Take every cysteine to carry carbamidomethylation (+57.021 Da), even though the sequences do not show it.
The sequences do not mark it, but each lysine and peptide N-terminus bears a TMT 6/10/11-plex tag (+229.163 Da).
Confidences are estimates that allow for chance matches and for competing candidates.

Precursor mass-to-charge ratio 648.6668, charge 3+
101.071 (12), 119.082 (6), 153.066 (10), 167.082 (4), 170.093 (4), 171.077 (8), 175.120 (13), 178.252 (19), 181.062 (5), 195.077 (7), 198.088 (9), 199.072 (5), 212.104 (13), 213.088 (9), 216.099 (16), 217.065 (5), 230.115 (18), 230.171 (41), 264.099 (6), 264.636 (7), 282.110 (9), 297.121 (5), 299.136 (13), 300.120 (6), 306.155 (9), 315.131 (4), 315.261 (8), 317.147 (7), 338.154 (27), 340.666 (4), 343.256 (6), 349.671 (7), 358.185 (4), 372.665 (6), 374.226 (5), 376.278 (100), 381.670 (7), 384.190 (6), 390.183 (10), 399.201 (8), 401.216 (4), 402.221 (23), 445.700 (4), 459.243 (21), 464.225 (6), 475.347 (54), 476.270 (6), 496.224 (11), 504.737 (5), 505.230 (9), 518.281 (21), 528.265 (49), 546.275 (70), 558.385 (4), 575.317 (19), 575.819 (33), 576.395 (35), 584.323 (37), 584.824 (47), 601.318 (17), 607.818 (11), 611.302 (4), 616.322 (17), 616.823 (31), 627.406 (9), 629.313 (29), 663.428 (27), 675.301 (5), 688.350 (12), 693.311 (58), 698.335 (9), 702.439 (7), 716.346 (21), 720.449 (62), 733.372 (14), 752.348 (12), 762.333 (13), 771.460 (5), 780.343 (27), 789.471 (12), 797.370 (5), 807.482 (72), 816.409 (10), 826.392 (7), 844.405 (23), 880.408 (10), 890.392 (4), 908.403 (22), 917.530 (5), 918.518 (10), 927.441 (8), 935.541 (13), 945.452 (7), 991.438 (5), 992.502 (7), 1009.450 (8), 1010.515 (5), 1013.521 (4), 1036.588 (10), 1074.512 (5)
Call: GDGSM(ox)SQTQSGSTVK
Confidence in the match: 0.99
PTMs: oxidation on M5
Monoisotopic mass: 1942.9672 Da
Precursor error: +5.9 ppm
Matched intensity: 62%
Bonds covered: 13 of 14
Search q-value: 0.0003
Protein match: Protease 1 (P15636)
Protein positions: 297-311
Species: Achromobacter lyticus
Precursor neutral mass: 1942.979 Da
Termini: one end was not made by the enzyme
Stretches of unproven order: G1-D2
Annotated peaks: [(101.071, "immonium Q"), (198.088, "int(SQ-H2O)"), (212.104, "int(QT-H2O)"), (216.099, "int(SQ)"), (230.115, "int(QT)"), (230.171, "whole tag"), (299.136, "int(SQT-H2O)"), (317.147, "int(SQT)"), (374.226, "a2"), (376.278, "y1"), (402.221, "b2"), (459.243, "b3"), (475.347, "y2"), (518.281, "a4"), (528.265, "b4-H2O"), (546.275, "b4"), (558.385, "y3-H2O"), (576.395, "y3"), (629.313, "b5-CH4SO"), (663.428, "y4"), (675.301, "b5-H2O"), (693.311, "b5"), (702.439, "y5-H2O"), (716.346, "b6-CH4SO"), (720.449, "y5"), (752.348, "a6"), (762.333, "b6-H2O"), (780.343, "b6"), (789.471, "y6-H2O"), (807.482, "y6"), (844.405, "b7-CH4SO"), (880.408, "a7"), (890.392, "b7-H2O"), (908.403, "b7"), (917.530, "y7-H2O"), (918.518, "y7-NH3"), (935.541, "y7"), (945.452, "b8-CH4SO"), (991.438, "b8-H2O"), (1009.450, "b8"), (1036.588, "y8")]

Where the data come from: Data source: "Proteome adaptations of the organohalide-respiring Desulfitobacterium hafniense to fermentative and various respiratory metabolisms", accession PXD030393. Taxon: Desulfitobacterium hafniense DCB-2. Digestion: trypsin. The fragmentation method was HCD, and the measurements were made on Orbitrap Fusion Lumos.